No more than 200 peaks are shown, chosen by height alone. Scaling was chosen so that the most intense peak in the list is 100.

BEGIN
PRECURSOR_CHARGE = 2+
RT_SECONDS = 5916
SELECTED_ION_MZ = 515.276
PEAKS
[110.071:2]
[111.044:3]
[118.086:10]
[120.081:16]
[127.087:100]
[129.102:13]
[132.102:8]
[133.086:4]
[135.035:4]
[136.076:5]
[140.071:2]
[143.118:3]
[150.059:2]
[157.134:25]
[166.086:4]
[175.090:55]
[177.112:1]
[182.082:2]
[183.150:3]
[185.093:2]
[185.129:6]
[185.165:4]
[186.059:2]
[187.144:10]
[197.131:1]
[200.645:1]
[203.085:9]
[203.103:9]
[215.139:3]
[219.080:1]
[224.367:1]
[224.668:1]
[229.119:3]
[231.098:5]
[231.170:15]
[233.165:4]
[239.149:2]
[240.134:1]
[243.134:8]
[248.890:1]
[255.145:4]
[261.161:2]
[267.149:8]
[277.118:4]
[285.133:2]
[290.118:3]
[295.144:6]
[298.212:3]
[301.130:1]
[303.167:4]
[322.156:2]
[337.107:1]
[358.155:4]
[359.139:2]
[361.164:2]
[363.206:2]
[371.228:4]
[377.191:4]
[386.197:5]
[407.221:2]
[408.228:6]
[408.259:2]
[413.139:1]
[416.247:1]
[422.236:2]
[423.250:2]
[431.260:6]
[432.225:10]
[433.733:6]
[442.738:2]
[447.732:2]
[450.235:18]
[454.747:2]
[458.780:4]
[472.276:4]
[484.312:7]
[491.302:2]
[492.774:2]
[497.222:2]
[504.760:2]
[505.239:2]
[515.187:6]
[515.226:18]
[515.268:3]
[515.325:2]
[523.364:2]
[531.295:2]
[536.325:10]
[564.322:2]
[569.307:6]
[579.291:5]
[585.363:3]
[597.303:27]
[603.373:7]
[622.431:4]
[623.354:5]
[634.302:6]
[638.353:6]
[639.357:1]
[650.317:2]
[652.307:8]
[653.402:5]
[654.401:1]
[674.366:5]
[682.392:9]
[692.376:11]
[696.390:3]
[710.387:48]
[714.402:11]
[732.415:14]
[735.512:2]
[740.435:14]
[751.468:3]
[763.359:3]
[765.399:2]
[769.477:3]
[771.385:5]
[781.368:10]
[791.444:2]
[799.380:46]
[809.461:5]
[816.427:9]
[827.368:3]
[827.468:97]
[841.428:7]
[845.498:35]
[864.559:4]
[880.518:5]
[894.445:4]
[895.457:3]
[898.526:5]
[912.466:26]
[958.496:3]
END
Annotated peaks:
* 118.086 = y1 +V
* 231.170 = y2 +L
* 653.402 = y5 +KFF
* 740.435 = y6 +S
* 827.468 = y7 +S
* 203.085 = b2 +AM
* 290.118 = b3 +S
* 505.239 = b5 +SK
* 652.307 = b6 +F
* 799.380 = b7 +F
* 912.466 = b8 +L
* 809.461 = y7-H2O
* 359.139 = b4-H2O
* 634.302 = b6-H2O
* 781.368 = b7-H2O
* 447.732 = b8-H2O++
* 175.090 = a2
* 771.385 = a7
* 303.167 = int. SSK
* 363.206 = int. SKF
* 408.228 = int. FFL
* 450.235 = int. SSKF
* 536.325 = int. KFFL
* 120.081 = immonium F
* 654.401 = y5 isotope
Leading candidate: AMSSKFFLV (confidence 99%)
Molecular formula: C49H76N10O12S; Monoisotopic mass: 1028.5365 Da; Intensity explained: 37%; Cleavages seen: 7 of 8; Organism: Homo sapiens; Measured neutral mass: 1028.537 Da; Order taken from the database: A1-M2

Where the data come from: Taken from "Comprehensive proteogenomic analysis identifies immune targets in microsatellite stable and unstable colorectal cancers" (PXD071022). The sample was taken from Homo sapiens. Sample conditions: material: primary tumor tissue (rectum); clinical group: rectum adenocarcinoma; extract: HLA class I peptides (W6/32 immunoprecipitation). The peptides under study were measured in the absence of a protease digestion step. Mass spectrometer: Orbitrap Ascend.